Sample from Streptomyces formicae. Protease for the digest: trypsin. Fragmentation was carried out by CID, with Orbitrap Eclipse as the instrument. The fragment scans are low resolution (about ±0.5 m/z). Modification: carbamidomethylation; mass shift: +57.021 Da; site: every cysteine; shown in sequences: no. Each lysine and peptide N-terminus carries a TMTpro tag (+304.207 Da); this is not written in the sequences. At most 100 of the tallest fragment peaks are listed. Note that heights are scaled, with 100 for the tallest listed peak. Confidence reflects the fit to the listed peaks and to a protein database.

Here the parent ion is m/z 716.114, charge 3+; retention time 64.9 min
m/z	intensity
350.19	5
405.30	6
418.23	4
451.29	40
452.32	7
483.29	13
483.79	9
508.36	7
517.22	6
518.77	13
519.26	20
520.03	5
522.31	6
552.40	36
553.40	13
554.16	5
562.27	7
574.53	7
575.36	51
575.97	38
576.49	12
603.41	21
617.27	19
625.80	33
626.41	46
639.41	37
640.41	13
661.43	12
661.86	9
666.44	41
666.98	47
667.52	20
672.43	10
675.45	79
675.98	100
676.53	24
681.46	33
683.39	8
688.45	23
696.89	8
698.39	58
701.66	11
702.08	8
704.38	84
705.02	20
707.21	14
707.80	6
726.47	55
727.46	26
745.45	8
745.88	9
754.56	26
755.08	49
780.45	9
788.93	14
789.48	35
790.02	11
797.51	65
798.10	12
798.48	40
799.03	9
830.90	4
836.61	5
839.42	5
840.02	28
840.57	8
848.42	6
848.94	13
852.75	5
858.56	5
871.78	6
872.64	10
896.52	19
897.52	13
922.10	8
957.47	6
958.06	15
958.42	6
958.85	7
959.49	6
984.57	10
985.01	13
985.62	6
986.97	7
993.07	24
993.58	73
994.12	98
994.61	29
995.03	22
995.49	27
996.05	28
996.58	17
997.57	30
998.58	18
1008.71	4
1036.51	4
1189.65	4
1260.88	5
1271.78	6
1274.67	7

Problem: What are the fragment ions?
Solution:
675.45	b7²⁺
797.51	y5
726.47	y4
575.36	b5²⁺
666.44	b7-H2O²⁺
451.29	y1
639.41	y3
552.40	y2
625.80	b6²⁺
997.57	y7
727.46	y4 M+1
754.56	b9²⁺
896.52	y6
998.58	y7 M+1
640.41	y3 M+1
897.52	y6 M+1
553.40	y2 M+1
483.29	b3²⁺
518.77	b4²⁺
798.10	b10²⁺
780.45	y5-NH3
702.08	b8-H2O²⁺
745.45	b9-H2O²⁺
452.32	y1 M+1
836.61	b2
1008.71	a4

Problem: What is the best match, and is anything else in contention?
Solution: VKEAITVASSTK, confident